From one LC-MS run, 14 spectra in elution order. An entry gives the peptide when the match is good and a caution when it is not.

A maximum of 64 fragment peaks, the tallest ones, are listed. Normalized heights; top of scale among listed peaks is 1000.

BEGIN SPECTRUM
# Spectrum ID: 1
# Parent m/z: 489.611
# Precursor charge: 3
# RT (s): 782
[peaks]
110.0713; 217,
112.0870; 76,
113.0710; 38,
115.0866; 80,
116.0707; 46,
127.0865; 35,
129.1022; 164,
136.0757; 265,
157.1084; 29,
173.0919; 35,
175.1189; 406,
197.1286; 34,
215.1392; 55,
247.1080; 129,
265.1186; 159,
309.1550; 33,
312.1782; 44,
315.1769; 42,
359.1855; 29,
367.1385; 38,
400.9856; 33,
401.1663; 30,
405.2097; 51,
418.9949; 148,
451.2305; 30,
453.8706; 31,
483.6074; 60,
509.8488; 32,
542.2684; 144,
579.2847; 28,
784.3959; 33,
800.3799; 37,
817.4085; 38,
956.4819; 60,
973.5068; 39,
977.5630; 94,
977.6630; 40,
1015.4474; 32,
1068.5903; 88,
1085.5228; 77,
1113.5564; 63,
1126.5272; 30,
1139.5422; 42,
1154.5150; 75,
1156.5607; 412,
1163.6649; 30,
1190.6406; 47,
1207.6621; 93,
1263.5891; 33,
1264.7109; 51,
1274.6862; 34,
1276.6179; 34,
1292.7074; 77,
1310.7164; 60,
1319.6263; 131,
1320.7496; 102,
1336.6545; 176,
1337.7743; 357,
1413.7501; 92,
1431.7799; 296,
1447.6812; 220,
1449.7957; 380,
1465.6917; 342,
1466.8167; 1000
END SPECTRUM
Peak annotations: 110.07 = immonium H, 112.09 = immonium R-NH3, 157.11 = y1-H2O, 175.12 = y1, 215.14 = a2, 405.21 = y3, 483.61 = prec-H2O+++, 542.27 = y4, 784.40 = y6, 1068.59 = y8, 1163.66 = b9, 1207.66 = y9-NH3, 1264.71 = a10, 1274.69 = b10-H2O, 1292.71 = b10, 1320.75 = y10-NH3, 1337.77 = y10, 1466.82 = prec
Shortlist:
1. EIRKRLEHTER | 99%

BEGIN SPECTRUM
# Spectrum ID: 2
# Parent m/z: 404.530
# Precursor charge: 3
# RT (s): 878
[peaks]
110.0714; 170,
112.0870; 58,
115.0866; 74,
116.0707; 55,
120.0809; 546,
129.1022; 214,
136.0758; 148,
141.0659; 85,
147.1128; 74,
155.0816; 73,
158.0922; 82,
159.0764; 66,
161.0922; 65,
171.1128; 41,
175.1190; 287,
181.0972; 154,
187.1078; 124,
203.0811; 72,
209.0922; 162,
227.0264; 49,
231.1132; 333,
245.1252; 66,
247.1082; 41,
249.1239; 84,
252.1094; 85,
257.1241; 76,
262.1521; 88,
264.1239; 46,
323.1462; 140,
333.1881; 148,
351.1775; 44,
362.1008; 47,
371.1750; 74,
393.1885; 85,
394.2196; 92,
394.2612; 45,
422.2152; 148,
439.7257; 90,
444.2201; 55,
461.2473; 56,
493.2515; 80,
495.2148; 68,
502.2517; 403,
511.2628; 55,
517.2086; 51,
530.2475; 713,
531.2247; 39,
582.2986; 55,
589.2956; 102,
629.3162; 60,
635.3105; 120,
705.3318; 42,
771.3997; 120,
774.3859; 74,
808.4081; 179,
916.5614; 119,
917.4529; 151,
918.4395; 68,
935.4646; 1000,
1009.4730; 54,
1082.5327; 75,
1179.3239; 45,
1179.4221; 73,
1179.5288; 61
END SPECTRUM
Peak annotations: 112.09 = immonium R-NH3, 120.08 = immonium F, 158.09 = y1-NH3, 175.12 = y1, 245.13 = y2-NH3, 249.12 = a2, 262.15 = y2, 333.19 = y3, 439.73 = y8++, 444.22 = y4-NH3, 461.25 = y4, 635.31 = y6, 774.39 = y7-NH3, 917.45 = y9-H2O, 918.44 = y9-NH3, 935.46 = y9, 1082.53 = y10
Shortlist:
1. EFGSRSSQASR | 99%

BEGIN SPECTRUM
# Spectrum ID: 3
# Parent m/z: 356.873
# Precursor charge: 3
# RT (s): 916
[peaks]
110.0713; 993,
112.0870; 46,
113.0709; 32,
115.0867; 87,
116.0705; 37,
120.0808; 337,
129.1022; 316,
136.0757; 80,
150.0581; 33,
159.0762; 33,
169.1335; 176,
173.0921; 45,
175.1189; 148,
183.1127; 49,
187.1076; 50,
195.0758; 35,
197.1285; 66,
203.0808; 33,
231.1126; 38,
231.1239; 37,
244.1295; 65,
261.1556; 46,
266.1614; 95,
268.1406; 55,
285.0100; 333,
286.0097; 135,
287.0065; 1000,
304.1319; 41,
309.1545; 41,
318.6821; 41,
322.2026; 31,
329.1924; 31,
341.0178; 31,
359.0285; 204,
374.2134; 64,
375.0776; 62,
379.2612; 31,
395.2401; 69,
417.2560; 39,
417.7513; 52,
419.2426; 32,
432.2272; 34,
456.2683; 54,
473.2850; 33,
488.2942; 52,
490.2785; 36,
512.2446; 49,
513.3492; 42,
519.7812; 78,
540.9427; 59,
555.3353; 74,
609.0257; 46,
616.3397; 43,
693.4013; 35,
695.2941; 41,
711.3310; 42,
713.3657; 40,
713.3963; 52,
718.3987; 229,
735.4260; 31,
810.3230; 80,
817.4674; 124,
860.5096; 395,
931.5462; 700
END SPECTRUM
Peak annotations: 110.07 = immonium H, 112.09 = immonium R-NH3, 136.08 = immonium Y, 417.75 = y7++, 419.24 = int YVR, 456.27 = y4-NH3, 490.28 = b8++, 555.34 = y5-NH3, 718.40 = y6-NH3, 735.43 = y6, 817.47 = y7-NH3, 931.55 = y8
Shortlist:
1. HPVYVRRAA | 99%

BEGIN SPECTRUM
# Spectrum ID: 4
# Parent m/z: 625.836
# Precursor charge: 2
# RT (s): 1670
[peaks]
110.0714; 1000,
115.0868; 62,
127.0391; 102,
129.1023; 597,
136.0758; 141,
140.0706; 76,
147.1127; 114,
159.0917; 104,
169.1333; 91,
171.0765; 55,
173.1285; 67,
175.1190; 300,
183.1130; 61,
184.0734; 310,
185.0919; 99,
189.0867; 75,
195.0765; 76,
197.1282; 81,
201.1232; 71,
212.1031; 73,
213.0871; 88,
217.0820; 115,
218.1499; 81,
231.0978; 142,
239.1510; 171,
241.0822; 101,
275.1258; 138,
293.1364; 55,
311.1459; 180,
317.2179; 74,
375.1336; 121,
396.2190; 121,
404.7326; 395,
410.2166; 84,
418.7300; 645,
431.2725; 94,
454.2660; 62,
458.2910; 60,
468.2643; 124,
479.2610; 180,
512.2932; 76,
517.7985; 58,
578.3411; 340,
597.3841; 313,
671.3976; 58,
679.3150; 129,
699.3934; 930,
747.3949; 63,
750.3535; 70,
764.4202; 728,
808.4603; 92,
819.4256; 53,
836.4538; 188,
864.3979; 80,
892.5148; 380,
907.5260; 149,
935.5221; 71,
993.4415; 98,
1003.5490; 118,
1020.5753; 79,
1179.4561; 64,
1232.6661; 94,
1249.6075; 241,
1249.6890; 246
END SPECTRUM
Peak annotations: 159.09 = immonium W, 175.12 = y1, 213.09 = b2-H2O, 231.10 = b2, 431.27 = y3, 578.34 = y4, 747.39 = y5-NH3, 764.42 = y5, 892.51 = y6, 1003.55 = y7-NH3, 1020.58 = y7
Shortlist:
1. ETQKWFKQR | 99%
Probably co-isolated: RIFAPNHVVAK (2+, m/z 626.37): 147.11 = y1, 218.15 = y2, 317.22 = y3, 699.39 = b6, 836.45 = b7, 935.52 = b8

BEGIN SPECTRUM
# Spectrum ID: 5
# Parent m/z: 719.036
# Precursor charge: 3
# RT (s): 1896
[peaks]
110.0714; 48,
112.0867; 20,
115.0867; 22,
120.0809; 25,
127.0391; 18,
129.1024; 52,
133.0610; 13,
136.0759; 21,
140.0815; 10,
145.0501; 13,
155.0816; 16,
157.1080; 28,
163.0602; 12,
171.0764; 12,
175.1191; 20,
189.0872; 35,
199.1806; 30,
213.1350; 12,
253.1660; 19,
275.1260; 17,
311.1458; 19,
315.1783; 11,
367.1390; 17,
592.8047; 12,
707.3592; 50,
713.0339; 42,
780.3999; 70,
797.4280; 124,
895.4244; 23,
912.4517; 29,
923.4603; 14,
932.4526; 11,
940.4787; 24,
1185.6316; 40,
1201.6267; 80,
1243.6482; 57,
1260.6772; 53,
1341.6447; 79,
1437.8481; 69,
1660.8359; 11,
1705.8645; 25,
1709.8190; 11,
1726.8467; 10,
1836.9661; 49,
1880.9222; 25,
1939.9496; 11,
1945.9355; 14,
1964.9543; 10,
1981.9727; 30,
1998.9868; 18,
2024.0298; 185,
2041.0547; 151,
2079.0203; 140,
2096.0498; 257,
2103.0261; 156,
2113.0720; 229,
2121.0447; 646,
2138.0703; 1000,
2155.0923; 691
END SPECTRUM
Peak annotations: 112.09 = immonium R-NH3, 120.08 = immonium F, 133.06 = y1, 315.18 = b3, 713.03 = prec-H2O+++, 780.40 = y8-NH3, 797.43 = y8, 895.42 = y9-NH3, 912.45 = y9, 923.46 = b9-NH3, 940.48 = b9, 1243.65 = b11, 1341.64 = b12-NH3, 1705.86 = b16-NH3, 1726.85 = y16-NH3, 1880.92 = y18-NH3, 1981.97 = y19-NH3, 1998.99 = y19, 2155.09 = prec
Shortlist:
1. RTGPPMGSRFRDGPPLRGSN | 90%

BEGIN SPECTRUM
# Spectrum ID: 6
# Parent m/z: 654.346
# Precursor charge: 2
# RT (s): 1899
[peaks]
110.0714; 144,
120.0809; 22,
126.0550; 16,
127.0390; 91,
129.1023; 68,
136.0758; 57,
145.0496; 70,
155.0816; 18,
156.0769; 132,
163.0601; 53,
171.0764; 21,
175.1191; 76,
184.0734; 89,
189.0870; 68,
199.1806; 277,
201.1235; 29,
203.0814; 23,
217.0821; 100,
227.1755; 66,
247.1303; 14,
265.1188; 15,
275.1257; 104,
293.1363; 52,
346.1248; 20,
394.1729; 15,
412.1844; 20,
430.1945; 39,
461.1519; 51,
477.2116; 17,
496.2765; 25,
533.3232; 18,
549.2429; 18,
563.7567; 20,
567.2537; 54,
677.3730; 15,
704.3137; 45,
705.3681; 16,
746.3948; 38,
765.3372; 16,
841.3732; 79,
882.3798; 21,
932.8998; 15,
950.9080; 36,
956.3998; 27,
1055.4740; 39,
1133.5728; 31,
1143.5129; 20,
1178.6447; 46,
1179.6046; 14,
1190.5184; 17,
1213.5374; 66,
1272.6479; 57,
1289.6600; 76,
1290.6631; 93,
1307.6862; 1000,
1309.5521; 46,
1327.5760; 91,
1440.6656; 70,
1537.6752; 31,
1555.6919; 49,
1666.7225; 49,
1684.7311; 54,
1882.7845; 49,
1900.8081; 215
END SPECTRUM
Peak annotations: 136.08 = immonium Y, 175.12 = y1, 265.12 = a2, 746.39 = y5, 1133.57 = b8, 1178.64 = y8, 1307.69 = prec
Shortlist:
1. EYLRWKQER | 90%

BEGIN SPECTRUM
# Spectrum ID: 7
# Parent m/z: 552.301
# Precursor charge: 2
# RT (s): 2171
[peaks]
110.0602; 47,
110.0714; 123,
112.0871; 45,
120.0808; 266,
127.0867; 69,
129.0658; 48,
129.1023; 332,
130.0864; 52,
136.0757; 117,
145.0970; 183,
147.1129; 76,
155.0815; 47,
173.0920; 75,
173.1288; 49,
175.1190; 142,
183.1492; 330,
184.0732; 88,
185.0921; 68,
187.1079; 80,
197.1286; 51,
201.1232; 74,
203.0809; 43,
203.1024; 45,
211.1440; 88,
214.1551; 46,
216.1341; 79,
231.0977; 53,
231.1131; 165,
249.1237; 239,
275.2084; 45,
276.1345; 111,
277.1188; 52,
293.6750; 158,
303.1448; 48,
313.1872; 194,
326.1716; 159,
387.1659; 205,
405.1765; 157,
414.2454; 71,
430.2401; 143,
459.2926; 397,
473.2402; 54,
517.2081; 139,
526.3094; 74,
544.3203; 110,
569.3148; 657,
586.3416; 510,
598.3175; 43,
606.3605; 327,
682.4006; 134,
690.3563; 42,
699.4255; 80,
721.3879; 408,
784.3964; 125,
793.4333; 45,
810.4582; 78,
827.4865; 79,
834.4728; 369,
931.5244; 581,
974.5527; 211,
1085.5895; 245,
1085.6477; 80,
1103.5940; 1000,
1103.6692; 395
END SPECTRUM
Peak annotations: 112.09 = immonium R-NH3, 120.08 = immonium F, 175.12 = y1, 249.12 = a2, 277.12 = b2, 293.68 = y5++, 387.17 = b3-H2O, 405.18 = b3, 414.25 = y7++, 569.31 = y5-NH3, 586.34 = y5, 682.40 = y6-NH3, 699.43 = y6, 810.46 = y7-NH3, 827.49 = y7, 974.55 = y8, 1103.59 = prec
Shortlist:
1. EFQIPGRTR | 99%
Probably co-isolated: ATPLDFPSKK (2+, m/z 552.31): 147.11 = y1, 173.09 = b2, 275.21 = y2, 459.29 = y4, 606.36 = y5, 721.39 = y6, 834.47 = y7, 931.52 = y8

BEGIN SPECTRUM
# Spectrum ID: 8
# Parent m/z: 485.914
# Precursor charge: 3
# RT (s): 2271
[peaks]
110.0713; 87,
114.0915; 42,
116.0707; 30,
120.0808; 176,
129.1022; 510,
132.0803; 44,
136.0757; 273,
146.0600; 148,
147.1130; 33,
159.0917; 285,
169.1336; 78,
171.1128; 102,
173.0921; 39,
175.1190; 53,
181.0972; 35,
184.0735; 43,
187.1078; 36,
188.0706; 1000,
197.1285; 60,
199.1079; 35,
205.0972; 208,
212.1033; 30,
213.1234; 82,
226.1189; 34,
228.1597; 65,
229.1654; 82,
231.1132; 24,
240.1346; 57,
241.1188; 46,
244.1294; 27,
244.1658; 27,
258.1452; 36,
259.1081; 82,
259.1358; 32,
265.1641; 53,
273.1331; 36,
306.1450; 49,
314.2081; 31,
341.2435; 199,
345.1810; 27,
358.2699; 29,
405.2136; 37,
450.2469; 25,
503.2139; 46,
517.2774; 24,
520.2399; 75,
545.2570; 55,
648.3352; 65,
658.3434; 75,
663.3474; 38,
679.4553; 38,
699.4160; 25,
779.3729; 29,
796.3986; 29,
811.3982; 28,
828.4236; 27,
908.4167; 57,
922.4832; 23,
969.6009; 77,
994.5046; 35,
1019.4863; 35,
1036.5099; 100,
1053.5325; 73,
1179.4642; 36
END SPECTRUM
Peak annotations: 120.08 = immonium F, 136.08 = immonium Y, 159.09 = immonium W, 205.10 = y1, 240.13 = b2-H2O, 241.12 = b2-NH3, 258.15 = b2, 306.15 = y2, 405.21 = b3, 503.21 = b4-NH3, 520.24 = b4, 648.34 = b5, 1036.51 = b8-NH3, 1053.53 = b8
Shortlist:
1. KEFDKKYNPTW | 99%

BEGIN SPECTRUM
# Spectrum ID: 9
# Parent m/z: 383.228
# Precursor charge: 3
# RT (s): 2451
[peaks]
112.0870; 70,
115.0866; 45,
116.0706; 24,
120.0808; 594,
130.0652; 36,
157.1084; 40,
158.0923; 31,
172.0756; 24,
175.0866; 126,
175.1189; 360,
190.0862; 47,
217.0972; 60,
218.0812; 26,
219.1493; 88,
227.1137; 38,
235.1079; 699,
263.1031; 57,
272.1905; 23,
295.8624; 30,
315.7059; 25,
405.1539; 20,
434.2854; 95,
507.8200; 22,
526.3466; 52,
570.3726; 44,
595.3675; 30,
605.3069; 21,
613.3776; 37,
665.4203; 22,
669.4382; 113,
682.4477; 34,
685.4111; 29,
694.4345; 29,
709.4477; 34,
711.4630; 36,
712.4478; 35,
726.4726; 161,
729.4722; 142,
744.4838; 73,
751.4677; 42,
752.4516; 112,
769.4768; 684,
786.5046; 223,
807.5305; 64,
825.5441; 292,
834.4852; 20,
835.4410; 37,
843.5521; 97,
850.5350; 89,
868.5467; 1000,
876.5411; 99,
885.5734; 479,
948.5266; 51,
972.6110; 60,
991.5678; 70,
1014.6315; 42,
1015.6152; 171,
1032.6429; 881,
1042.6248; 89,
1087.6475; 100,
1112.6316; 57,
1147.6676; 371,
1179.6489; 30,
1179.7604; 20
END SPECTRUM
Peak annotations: none made
Shortlist: no peptide assigned

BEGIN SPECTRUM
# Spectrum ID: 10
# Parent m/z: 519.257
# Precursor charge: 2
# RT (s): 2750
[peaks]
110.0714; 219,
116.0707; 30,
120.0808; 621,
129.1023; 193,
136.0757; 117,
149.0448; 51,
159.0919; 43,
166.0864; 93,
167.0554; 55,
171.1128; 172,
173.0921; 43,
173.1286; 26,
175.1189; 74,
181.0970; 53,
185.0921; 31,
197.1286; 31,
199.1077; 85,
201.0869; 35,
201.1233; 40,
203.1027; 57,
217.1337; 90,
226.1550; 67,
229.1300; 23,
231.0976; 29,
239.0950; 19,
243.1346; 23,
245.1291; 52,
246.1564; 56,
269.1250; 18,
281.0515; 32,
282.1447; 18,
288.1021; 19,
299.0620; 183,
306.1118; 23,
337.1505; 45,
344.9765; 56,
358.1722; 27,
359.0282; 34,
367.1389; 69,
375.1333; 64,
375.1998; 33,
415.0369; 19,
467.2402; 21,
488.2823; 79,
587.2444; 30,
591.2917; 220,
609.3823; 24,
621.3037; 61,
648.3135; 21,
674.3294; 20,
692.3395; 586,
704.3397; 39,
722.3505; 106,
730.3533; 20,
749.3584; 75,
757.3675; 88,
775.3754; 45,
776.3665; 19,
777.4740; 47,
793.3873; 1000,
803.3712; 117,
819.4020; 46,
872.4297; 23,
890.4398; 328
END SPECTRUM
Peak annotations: 120.08 = immonium F, 171.11 = int PT-CO, 181.10 = int PT-H2O, 185.09 = int TT-H2O, 199.11 = int PT, 203.10 = int TT, 217.13 = a2, 229.13 = y2-NH3, 243.13 = int LE, 245.13 = b2, 246.16 = y2, 288.10 = int TTC-H2O, 306.11 = int TTC, 358.17 = y3-NH3, 375.20 = y3, 488.28 = y4, 591.29 = y5, 674.33 = y6-H2O, 692.34 = y6, 775.38 = y7-H2O, 776.37 = y7-NH3, 793.39 = y7, 872.43 = y8-H2O, 890.44 = y8
Shortlist:
1. FPTTCLERA | 99%

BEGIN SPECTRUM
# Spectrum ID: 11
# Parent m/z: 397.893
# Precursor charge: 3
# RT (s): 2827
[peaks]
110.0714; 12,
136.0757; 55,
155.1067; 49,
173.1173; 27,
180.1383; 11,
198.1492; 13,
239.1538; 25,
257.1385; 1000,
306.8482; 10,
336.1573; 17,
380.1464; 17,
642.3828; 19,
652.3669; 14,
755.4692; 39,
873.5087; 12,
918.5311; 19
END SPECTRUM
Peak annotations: 110.07 = immonium H, 136.08 = immonium Y, 652.37 = b5-H2O
Shortlist:
1. HRTKFIYNL | 60%
2. another sequence or form | 40%

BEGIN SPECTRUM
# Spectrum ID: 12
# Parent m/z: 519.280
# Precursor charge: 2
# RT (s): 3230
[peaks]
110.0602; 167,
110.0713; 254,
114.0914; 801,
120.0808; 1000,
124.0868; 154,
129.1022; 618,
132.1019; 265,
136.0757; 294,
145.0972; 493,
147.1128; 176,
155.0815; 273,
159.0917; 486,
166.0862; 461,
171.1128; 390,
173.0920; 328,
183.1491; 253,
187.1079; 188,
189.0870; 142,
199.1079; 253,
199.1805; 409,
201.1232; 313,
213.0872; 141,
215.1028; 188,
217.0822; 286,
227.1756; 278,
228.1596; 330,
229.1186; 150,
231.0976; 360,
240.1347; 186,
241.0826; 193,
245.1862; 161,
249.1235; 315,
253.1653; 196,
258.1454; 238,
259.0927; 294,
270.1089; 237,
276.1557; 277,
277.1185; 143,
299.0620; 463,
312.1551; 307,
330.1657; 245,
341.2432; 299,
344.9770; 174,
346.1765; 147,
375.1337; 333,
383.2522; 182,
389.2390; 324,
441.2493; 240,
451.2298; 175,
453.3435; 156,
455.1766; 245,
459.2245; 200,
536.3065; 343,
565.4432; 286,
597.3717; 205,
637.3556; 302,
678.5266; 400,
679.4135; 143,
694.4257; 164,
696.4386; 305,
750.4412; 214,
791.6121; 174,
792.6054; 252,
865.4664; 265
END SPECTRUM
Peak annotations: 120.08 = immonium F, 129.10 = y1-H2O, 145.10 = a2, 147.11 = y1, 155.08 = b2-H2O, 173.09 = b2, 258.15 = y2-H2O, 270.11 = b3-H2O, 276.16 = y2, 312.16 = int TDL-H2O, 330.17 = int TDL, 389.24 = y3, 536.31 = y4, 637.36 = y5, 750.44 = y6, 865.47 = y7
Shortlist:
1. ATDLTFLEK | 99%

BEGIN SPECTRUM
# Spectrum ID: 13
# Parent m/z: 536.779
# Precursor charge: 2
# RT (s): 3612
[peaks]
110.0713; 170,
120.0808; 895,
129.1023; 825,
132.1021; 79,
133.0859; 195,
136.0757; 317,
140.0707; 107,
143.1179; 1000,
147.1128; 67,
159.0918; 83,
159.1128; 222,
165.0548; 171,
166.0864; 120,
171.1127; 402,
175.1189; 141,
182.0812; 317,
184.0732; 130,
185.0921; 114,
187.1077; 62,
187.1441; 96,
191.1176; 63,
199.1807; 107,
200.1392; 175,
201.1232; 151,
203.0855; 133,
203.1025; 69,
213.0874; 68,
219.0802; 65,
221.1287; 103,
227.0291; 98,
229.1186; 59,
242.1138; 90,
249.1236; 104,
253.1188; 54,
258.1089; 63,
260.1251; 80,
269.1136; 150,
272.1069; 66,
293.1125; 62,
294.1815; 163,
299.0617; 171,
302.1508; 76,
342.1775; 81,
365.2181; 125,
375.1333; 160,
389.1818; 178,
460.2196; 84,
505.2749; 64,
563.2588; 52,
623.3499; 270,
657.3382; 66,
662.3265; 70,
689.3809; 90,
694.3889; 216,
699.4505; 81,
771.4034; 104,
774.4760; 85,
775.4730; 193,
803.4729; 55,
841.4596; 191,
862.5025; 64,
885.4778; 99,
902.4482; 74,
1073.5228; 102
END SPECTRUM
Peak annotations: 120.08 = immonium F, 143.12 = a2, 166.09 = y1, 171.11 = b2, 242.11 = int SAT-H2O, 260.13 = int SAT, 294.18 = y2, 302.15 = b3, 365.22 = y3, 389.18 = b4, 460.22 = b5, 771.40 = y7, 902.45 = y8
Shortlist:
1. AVMSATFAKF | 99%

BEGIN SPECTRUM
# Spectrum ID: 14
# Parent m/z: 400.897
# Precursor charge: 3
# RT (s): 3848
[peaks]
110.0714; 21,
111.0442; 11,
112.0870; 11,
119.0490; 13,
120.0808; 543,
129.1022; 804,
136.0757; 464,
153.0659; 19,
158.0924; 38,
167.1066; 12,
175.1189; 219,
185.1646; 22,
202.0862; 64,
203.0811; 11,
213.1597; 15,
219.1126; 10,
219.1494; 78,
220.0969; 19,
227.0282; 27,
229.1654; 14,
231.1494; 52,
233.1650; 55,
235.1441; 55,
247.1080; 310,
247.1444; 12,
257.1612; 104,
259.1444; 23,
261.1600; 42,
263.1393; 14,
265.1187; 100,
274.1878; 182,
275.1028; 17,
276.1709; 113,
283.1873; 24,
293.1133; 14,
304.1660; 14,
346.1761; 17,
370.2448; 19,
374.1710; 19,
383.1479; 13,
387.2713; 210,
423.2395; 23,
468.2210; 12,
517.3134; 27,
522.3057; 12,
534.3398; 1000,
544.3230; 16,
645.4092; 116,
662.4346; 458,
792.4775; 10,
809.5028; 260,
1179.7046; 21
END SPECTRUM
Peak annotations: 112.09 = immonium R-NH3, 120.08 = immonium F, 136.08 = immonium Y, 158.09 = y1-NH3, 175.12 = y1, 185.16 = int IV-CO, 213.16 = int IV, 219.15 = int VF-CO, 233.17 = int FI-CO, 235.14 = int YV-CO, 247.14 = int VF, 257.16 = y2-NH3, 261.16 = int FI, 263.14 = int YV, 265.12 = a2, 274.19 = y2, 275.10 = b2-H2O, 276.17 = int FK, 293.11 = b2, 370.24 = y3-NH3, 374.17 = b3-H2O, 387.27 = y3, 423.24 = int FKF, 517.31 = y4-NH3, 522.31 = int VFKF, 534.34 = y4, 645.41 = y5-NH3, 662.43 = y5, 792.48 = y6-NH3, 809.50 = y6
Shortlist:
1. EYVFKFIVR | 99%

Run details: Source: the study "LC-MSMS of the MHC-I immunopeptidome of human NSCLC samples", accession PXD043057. The analysed material came from Homo sapiens. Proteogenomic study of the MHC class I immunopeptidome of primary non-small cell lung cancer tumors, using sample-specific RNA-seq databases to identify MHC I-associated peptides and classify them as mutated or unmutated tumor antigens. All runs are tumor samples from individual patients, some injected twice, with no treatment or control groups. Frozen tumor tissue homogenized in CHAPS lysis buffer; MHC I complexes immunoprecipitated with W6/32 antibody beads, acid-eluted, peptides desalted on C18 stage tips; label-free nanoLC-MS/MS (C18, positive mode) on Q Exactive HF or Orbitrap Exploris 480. Experimental condition: material: lung tumor tissue; clinical group: non-small cell lung carcinoma; extract: MHC class I immunoprecipitation (W6/32), eluted peptides. The spectra come from peptides that were not subjected to protease digestion.